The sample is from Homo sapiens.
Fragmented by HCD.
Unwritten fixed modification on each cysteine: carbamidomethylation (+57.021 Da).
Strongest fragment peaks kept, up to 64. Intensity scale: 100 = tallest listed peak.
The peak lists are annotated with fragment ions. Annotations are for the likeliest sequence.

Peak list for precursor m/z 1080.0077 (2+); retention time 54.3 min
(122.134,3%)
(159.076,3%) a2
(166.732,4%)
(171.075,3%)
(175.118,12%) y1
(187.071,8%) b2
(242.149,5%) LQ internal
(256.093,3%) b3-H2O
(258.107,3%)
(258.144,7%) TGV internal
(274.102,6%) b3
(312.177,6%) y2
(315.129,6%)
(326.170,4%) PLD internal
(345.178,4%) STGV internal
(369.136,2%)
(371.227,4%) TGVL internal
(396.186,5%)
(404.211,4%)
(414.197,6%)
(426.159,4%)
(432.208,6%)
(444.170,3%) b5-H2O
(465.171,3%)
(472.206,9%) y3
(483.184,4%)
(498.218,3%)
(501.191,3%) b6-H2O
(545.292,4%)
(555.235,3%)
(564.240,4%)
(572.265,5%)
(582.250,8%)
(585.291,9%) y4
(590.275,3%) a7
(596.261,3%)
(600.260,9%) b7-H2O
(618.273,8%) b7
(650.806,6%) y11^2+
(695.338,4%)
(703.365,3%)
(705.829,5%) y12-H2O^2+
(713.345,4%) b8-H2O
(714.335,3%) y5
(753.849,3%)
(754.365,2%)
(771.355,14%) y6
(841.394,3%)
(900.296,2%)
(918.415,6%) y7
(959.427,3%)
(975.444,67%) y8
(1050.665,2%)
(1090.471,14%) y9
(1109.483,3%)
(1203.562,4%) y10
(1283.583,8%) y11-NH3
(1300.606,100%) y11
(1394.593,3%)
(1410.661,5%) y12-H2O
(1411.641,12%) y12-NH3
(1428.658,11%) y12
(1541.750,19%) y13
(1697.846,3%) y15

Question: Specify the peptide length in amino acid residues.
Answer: The peptide is 20 residues long.

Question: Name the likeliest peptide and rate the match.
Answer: GESSTGVLQPLDGFGELCHR (confidence 0.99)

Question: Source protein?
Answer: Alanine--glyoxylate aminotransferase (AGXT, P21549), residues 156 to 175.

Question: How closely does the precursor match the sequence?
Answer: The theoretical m/z is 1080.0129, which gives an error of -4.8 ppm.